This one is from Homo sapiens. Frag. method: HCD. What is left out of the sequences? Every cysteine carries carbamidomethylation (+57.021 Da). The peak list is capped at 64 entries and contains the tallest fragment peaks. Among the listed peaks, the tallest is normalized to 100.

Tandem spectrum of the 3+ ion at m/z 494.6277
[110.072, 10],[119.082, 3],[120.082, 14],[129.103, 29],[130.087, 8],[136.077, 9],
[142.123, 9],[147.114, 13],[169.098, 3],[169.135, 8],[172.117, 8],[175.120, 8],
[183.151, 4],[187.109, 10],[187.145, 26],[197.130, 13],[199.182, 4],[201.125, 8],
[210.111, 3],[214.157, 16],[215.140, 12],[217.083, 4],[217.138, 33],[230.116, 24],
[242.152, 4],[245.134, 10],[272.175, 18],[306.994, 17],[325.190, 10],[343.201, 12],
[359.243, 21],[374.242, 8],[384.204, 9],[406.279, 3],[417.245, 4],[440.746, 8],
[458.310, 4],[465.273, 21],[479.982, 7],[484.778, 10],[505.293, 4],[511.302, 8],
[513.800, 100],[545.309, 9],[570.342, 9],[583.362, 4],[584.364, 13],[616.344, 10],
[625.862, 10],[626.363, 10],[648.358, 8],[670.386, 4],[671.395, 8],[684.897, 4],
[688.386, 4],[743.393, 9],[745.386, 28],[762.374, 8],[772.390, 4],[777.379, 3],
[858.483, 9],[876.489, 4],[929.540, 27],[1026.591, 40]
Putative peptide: ITQLPPALHHNLK
Match confidence: confident, 99%
Not ruled out: -
Modified residues: none | Chemical formula: C68H112N20O17 | Calculated monoisotopic mass: 1480.8514 Da | Explained intensity: 54% | Protein's organism: Homo sapiens | Residues whose order the peaks leave open: P6-L8, N11-L12
Marked peaks:
[110.072, 10] <imm(H)>,[119.082, 3] <?>,[120.082, 14] <?>,[129.103, 29] <y1-18>,[130.087, 8] <y1-17>,[136.077, 9] <?>,
[142.123, 9] <?>,[147.114, 13] <y1>,[169.098, 3] <int. PA>,[169.135, 8] <?>,[172.117, 8] <?>,[175.120, 8] <?>,
[183.151, 4] <?>,[187.109, 10] <?>,[187.145, 26] <a2>,[197.130, 13] <b2-18>,[199.182, 4] <?>,[201.125, 8] <?>,
[210.111, 3] <?>,[214.157, 16] <int. QL-28>,[215.140, 12] <b2>,[217.083, 4] <?>,[217.138, 33] <?>,[230.116, 24] <int. TQ>,
[242.152, 4] <int. QL>,[245.134, 10] <?>,[272.175, 18] <?>,[306.994, 17] <?>,[325.190, 10] <b3-18>,[343.201, 12] <b3>,
[359.243, 21] <?>,[374.242, 8] <y3>,[384.204, 9] <?>,[406.279, 3] <?>,[417.245, 4] <?>,[440.746, 8] <?>,
[458.310, 4] <?>,[465.273, 21] <y8^2>,[479.982, 7] <?>,[484.778, 10] <?>,[505.293, 4] <?>,[511.302, 8] <y4>,
[513.800, 100] <y9^2>,[545.309, 9] <?>,[570.342, 9] <y10^2>,[583.362, 4] <?>,[584.364, 13] <?>,[616.344, 10] <?>,
[625.862, 10] <y11-17^2>,[626.363, 10] <y11-17^2 iso1>,[648.358, 8] <y5>,[670.386, 4] <?>,[671.395, 8] <?>,[684.897, 4] <y12^2>,
[688.386, 4] <?>,[743.393, 9] <?>,[745.386, 28] <?>,[762.374, 8] <?>,[772.390, 4] <?>,[777.379, 3] <?>,
[858.483, 9] <?>,[876.489, 4] <?>,[929.540, 27] <y8>,[1026.591, 40] <y9>